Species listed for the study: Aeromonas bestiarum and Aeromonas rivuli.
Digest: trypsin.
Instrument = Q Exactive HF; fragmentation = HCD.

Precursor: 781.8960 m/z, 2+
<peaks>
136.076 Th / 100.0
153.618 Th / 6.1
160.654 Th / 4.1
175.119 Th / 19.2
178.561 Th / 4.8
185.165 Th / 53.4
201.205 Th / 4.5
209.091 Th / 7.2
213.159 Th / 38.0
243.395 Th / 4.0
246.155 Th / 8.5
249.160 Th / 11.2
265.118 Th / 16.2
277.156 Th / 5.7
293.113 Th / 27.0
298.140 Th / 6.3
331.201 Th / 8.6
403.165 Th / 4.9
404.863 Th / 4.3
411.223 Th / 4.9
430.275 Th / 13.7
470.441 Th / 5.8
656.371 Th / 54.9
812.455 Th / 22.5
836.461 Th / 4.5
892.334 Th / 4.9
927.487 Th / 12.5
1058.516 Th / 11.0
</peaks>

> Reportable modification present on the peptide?
No reportable modification.

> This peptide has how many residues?
A total of 14 residues.

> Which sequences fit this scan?
* VLYEMDGVPEALAR (99%)

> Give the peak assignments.
136.076: Imm-Y
175.119: y1+
185.165: a2+
213.159: b2+
246.155: y2+
249.160: internal LY-CO
265.118: internal YE-CO
277.156: internal LY
293.113: internal YE
298.140: internal PEA
403.165: internal MDGV
411.223: internal PEAL
430.275: y4+
656.371: y6+
812.455: y8+
927.487: y9+

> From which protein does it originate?
Large ribosomal subunit protein uL16 (rplP, A0A081LMB5, Aeromonas caviae), residues 102 to 115 (shared; other genes: 1).

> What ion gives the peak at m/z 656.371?
Ion: y6+. m/z: 656.371. Corresponds to the last 6 residues (PEALAR), charge 1+.

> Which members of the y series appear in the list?
y1, y2, y4, y6, y8 and y9.